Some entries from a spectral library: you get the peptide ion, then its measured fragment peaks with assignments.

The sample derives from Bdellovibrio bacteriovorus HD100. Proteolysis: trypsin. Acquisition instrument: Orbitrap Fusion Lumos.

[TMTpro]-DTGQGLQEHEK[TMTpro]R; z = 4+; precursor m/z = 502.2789
110.071 = 40 imm H / 167.055 = 28 / 226.813 = 31 /
226.829 = 50 / 230.170 = 9 / 239.095 = 12 /
247.151 = 8 / 252.143 = 16 / 280.654 = 20 /
281.052 = 12 / 289.174 = 12 / 299.061 = 100 /
303.172 = 12 / 305.215 = 24 tag ion / 338.190 = 11 /
344.977 = 29 / 346.687 = 11 / 359.029 = 32 /
373.193 = 9 / 388.256 = 11 / 388.288 = 20 /
415.036 = 47 / 420.241 = 56 b1 / 433.275 = 13 /
437.265 = 17 y4++ / 451.320 = 12 / 468.278 = 57 /
474.900 = 23 / 480.901 = 12 / 481.235 = 17 /
521.290 = 32 b2 / 557.303 = 26 y6-NH3++ / 565.816 = 52 y6++ /
578.309 = 44 b3 / 605.341 = 8 / 619.286 = 13 /
622.358 = 11 y7++ / 622.858 = 11 y7++ isotope / 650.868 = 57 y8++ /
706.379 = 22 / 714.893 = 9 y9++ / 749.334 = 7 /
763.391 = 18 b5 / 835.358 = 14 / 836.367 = 23 /
844.422 = 9 / 845.435 = 11 / 849.468 = 14 /
900.367 = 7 / 1140.595 = 22 / 1155.976 = 7
Conf.: 0.99

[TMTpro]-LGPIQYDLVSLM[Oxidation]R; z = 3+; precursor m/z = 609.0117
136.076 = 10 imm Y / 149.045 = 6 / 167.056 = 9 /
186.361 = 5 / 221.084 = 5 / 225.043 = 11 /
226.817 = 52 / 226.832 = 14 / 239.094 = 23 /
241.092 = 8 / 279.097 = 5 / 286.690 = 17 /
295.104 = 6 / 299.062 = 7 / 301.057 = 8 /
305.214 = 6 tag ion / 329.234 = 6 / 343.232 = 7 /
396.676 = 4 / 406.765 = 5 / 418.173 = 4 /
418.299 = 17 b1 / 451.318 = 9 / 458.271 = 21 y4-CH4SO /
474.317 = 7 / 475.319 = 100 b2 / 522.270 = 17 y4 /
548.372 = 8 / 557.340 = 15 y5-CH4SO / 561.776 = 4 /
621.339 = 14 y5 / 657.461 = 15 a4 / 670.421 = 19 y6-CH4SO /
685.455 = 44 b4 / 715.467 = 13 / 734.421 = 11 y6 /
785.449 = 19 y7-CH4SO / 813.516 = 16 b5 / 849.449 = 8 y7 /
871.510 = 4 / 948.511 = 27 y8-CH4SO / 976.352 = 5 /
1012.512 = 5 y8 / 1059.547 = 5 / 1070.424 = 5 /
1076.567 = 5 y9-CH4SO / 1091.605 = 4 b7 / 1156.165 = 4 /
1437.738 = 4 / 1846.317 = 5
Conf.: 0.99

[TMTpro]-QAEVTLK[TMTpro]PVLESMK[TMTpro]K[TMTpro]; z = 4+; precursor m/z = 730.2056
226.810 = 4 / 226.825 = 47 / 230.123 = 3 /
230.170 = 14 / 232.176 = 6 / 305.214 = 23 tag ion /
376.288 = 3 / 388.289 = 12 / 390.304 = 5 /
404.284 = 13 / 418.299 = 18 / 433.273 = 9 b1 /
449.306 = 8 / 451.320 = 28 y1 / 461.306 = 3 /
477.116 = 4 / 504.311 = 7 b2 / 531.383 = 8 /
566.348 = 5 / 618.417 = 5 / 633.352 = 13 b3 /
658.086 = 4 y9+++ / 672.415 = 9 y6++ / 675.935 = 6 /
689.436 = 4 / 689.930 = 50 b7++ / 694.409 = 8 /
695.781 = 5 y10+++ / 720.910 = 100 / 732.422 = 14 b4 /
770.473 = 37 y8++ / 787.992 = 7 b9++ / 823.496 = 6 /
829.176 = 6 y14+++ / 833.468 = 12 b5 / 844.534 = 6 b10++ /
871.867 = 6 / 895.880 = 5 / 896.883 = 10 /
919.556 = 62 / 928.520 = 10 / 1037.541 = 9 /
1041.591 = 9 / 1063.159 = 3 / 1101.698 = 4 y4 /
1164.703 = 5 / 1279.692 = 7 / 1281.694 = 9 /
1285.707 = 9 / 1286.684 = 15 / 1290.256 = 8 /
1297.748 = 9 / 1298.264 = 16 / 1299.758 = 35 /
1302.272 = 28 / 1303.762 = 28 / 1304.286 = 10 /
1304.770 = 35 / 1378.833 = 9 / 1379.814 = 10 /
1539.939 = 13 y8 / 2947.209 = 4 / 2978.714 = 4 /
2981.934 = 13
Conf.: 0.99

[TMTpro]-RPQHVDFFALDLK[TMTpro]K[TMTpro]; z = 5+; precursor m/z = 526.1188
120.080 = 20 imm F / 201.123 = 3 internal LD-CO / 226.813 = 9 /
226.829 = 10 / 229.117 = 3 internal LD / 230.169 = 4 /
233.179 = 2 / 273.681 = 2 / 274.689 = 31 /
296.197 = 2 / 305.213 = 8 tag ion / 309.200 = 22 /
317.713 = 8 / 346.531 = 13 b6+++ / 373.228 = 14 /
376.250 = 6 / 388.286 = 9 / 412.244 = 5 b4++ /
429.771 = 6 / 436.254 = 5 / 442.313 = 19 y2++ /
451.319 = 49 y1 / 489.333 = 8 / 498.855 = 18 y3++ /
519.292 = 69 b6++ / 546.355 = 28 / 548.371 = 100 /
556.368 = 31 y4++ / 564.401 = 9 / 592.826 = 48 b7++ /
612.911 = 14 y5++ / 617.393 = 26 / 648.429 = 9 y6++ /
652.362 = 14 / 665.449 = 13 / 666.360 = 36 b8++ /
700.394 = 18 / 701.879 = 22 b9++ / 718.476 = 8 /
745.451 = 51 / 771.466 = 4 / 799.462 = 17 /
815.931 = 6 b11++ / 831.563 = 2 / 858.535 = 3 /
859.535 = 3 / 877.445 = 2 / 882.455 = 2 /
898.522 = 2 / 915.556 = 22 / 939.488 = 6 /
950.597 = 2 / 951.598 = 4 / 954.603 = 4 /
956.612 = 4 / 1000.644 = 2 / 1028.645 = 2 /
1064.675 = 2 / 1067.686 = 2 / 1069.701 = 1 /
1070.689 = 1 / 1368.764 = 1 / 2229.400 = 1
Conf.: 0.99

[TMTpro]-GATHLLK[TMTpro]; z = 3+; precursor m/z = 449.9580
110.071 = 100 imm H / 207.124 = 6 / 209.139 = 7 /
214.119 = 7 / 226.811 = 6 / 226.826 = 28 /
230.170 = 10 / 233.180 = 5 / 235.119 = 5 /
236.108 = 5 / 237.134 = 4 / 305.214 = 24 tag ion /
322.196 = 32 / 327.187 = 17 b4-H2O++ / 336.193 = 44 b4++ /
348.898 = 18 / 349.233 = 31 / 358.230 = 18 /
388.287 = 14 / 419.786 = 78 / 421.747 = 21 /
429.268 = 17 / 429.601 = 24 / 433.272 = 21 b2 /
508.342 = 10 / 516.309 = 28 b3-H2O / 518.788 = 20 /
523.346 = 10 / 534.320 = 84 b3 / 536.842 = 22 /
537.343 = 28 / 564.403 = 59 y2 / 602.377 = 8 /
627.340 = 4 / 643.387 = 9 a4 / 671.379 = 17 b4 /
677.487 = 19 y3 / 683.449 = 4 / 686.362 = 3 /
737.374 = 4 / 741.388 = 3 / 742.415 = 10 /
745.478 = 3 / 784.463 = 4 b5 / 814.550 = 3 y4 /
823.432 = 3 / 841.490 = 4 / 842.493 = 4 /
876.424 = 3 / 877.432 = 4 / 880.448 = 4 /
881.451 = 6 / 1025.582 = 3 / 1033.608 = 5 /
1271.171 = 2
Conf.: 0.95